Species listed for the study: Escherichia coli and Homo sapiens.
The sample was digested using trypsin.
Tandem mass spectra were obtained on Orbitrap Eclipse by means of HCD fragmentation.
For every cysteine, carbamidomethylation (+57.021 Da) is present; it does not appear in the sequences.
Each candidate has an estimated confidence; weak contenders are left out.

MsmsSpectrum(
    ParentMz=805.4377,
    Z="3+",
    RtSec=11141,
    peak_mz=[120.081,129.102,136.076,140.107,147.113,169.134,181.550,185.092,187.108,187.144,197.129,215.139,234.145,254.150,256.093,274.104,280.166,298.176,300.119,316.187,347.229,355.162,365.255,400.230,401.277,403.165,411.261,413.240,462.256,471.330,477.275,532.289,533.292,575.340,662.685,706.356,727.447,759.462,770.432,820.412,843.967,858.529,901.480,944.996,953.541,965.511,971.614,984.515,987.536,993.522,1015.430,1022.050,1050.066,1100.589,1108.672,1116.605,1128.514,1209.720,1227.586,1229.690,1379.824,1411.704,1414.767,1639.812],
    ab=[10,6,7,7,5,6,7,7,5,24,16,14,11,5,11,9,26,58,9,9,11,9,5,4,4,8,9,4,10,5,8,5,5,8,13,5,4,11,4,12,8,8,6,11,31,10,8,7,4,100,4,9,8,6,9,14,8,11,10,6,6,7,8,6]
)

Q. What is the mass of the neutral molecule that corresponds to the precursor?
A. It is 2413.291 Da, since (m/z − 1.00728) × 3 gives that value.

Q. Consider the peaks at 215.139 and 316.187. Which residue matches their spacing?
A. Taking the difference yields 101.048, in agreement with threonine (T), residue mass 101.048.

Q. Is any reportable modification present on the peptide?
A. Yes. Reportable: propionylation on K16.

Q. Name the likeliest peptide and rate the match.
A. {"LTTLPSDFCGLTHLVK(prop)LDLSK": "good"}

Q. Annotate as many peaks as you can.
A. 120.081 immonium F; 129.102 y1-H2O; 147.113 y1; 185.092 int. PS; 187.144 a2; 197.129 b2-H2O; 215.139 b2; 234.145 y2; 298.176 b3-H2O; 300.119 int. PSD; 316.187 b3; 347.229 y3; 411.261 b4-H2O; 413.240 int. K(prop)LD; 462.256 y4; 575.340 y5; 759.462 y6; 770.432 y13 2+; 843.967 y14 2+; 858.529 y7; 901.480 y15 2+; 944.996 y16 2+; 971.614 y8; 984.515 y17-H2O 2+; 993.522 y17 2+; 1050.066 y18 2+; 1100.589 y19 2+; 1108.672 y9; 1209.720 y10; 1379.824 y12

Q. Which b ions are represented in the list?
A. b2 and b3.

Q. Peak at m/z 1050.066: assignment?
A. The signal at m/z 1050.066 is annotated y18 2+: the last 18 residues (LPSDFCGLTHLVKLDLSK), charge 2+.